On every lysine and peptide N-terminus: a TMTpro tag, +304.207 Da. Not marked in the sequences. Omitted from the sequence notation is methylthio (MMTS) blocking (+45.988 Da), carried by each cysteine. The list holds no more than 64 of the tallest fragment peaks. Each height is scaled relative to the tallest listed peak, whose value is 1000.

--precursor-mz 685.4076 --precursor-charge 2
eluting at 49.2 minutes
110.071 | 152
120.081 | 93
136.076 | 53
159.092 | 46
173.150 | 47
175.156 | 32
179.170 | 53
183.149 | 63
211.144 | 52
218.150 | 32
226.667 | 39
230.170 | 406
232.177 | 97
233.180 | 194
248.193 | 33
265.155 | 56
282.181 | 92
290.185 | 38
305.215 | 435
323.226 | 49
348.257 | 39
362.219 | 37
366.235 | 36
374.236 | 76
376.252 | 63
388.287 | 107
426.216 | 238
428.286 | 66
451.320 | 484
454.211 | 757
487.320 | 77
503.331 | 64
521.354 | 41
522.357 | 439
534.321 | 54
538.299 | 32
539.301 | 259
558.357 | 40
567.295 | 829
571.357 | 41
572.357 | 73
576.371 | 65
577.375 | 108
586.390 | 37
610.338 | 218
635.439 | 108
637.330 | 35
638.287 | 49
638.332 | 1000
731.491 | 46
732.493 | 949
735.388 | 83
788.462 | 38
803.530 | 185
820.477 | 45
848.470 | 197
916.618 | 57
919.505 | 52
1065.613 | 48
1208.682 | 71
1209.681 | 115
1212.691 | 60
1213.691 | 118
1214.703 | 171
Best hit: CLAPLAK
Match probability: 99%
PTMs: only the fixed ones | Calculated monoisotopic mass: 1368.8118 Da | Backbone bonds with an ion: 6 of 6 | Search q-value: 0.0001 | Neutral mass: 1368.801 Da
Peak identities: [(183.149, "int PL-28"), (211.144, "int PL"), (282.181, "int LAP"), (305.215, "cleaved tag"), (426.216, "a1"), (451.320, "y1"), (454.211, "b1"), (522.357, "y2"), (539.301, "a2"), (567.295, "b2"), (610.338, "a3"), (635.439, "y3"), (638.332, "b3"), (732.493, "y4"), (735.388, "b4"), (803.530, "y5"), (820.477, "a5"), (848.470, "b5"), (916.618, "y6"), (919.505, "b6")]

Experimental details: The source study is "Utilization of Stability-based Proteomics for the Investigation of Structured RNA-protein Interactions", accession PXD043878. The biological material was derived from Homo sapiens. Sample conditions: strain: LNCaP; material: nuclear lysate. Enzyme used for proteolysis: trypsin. The mass spectrometer used was Orbitrap Exploris 480, with HCD as the fragmentation method.